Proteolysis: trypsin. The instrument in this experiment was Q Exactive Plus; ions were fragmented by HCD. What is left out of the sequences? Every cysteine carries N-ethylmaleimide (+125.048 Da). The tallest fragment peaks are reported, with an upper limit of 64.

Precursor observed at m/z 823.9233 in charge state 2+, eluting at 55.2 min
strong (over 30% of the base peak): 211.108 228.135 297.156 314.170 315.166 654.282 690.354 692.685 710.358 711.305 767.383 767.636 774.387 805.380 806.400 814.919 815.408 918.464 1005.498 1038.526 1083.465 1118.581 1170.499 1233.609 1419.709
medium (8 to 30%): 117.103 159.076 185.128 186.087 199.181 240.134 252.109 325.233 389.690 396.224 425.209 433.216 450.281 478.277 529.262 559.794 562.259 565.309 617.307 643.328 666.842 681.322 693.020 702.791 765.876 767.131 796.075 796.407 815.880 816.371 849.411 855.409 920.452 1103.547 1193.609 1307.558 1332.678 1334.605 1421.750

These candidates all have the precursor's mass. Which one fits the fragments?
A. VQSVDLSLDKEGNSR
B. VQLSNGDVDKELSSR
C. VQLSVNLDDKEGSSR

It's A: VQSVDLSLDKEGNSR.

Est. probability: 99%
Peaks accounted for:
ion	m/z
b2-NH3	211.11
b2	228.14
b3-H2O	297.16
b3	315.17
b4-H2O	396.22
y4	433.22
b5	529.26
y10^2+	559.79
y5	562.26
y11^2+	617.31
y12^2+	666.84
y6	690.35
y13^2+	710.36
y14-NH3^2+	765.88
y14^2+	774.39
y7	805.38
precursor-H2O^2+	814.92
precursor-NH3^2+	815.41
y8	918.46
y9	1005.50
y10	1118.58
y11	1233.61
y12	1332.68
y13	1419.71